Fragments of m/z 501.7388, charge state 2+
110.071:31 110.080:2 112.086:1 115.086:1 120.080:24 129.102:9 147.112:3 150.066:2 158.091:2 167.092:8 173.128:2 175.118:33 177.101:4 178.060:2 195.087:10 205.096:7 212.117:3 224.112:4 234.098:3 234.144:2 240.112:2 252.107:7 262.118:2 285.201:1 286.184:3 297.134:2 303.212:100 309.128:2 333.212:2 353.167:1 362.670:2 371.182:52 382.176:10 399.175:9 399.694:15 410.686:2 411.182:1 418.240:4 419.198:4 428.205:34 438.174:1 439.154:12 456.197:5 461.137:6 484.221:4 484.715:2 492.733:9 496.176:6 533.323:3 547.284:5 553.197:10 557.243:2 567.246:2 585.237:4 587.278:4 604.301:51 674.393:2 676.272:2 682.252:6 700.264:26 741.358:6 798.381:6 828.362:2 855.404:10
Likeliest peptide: FGGHGEDKR
Probability correct: 0.99
Modified residues: none
Elemental formula: C42H63N15O14
Share of listed intensity explained: 85%
Cleavages seen: 8 of 8
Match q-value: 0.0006
Neutral mass: 1001.463 Da
Peptide ends: one end was not made by the enzyme
Residues the ladder does not order: none
What each peak is: 110.07 (immonium H); 112.09 (immonium R-17); 120.08 (immonium F); 158.09 (y1-17); 167.09 (internal GH-28); 175.12 (y1); 177.10 (a2); 195.09 (internal GH); 205.10 (b2); 252.11 (internal GGH); 262.12 (b3); 285.20 (y2-18); 286.18 (y2-17); 303.21 (y2); 309.13 (internal GGHG); 362.67 (y6-17^2+); 371.18 (y6^2+); 399.18 (b4); 399.69 (y7^2+); 418.24 (y3); 419.20 (y8-18^2+); 428.21 (y8^2+); 439.15 (internal HGED); 456.20 (b5); 492.73 (parent-18^2+); 547.28 (y4); 557.24 (a6); 585.24 (b6); 587.28 (y5-17); 604.30 (y5); 682.25 (b7-18); 700.26 (b7); 741.36 (y6); 798.38 (y7); 828.36 (b8); 855.40 (y8)

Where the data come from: The enzyme used for digestion was trypsin. MS/MS on Orbitrap Exploris 480, fragmentation by HCD.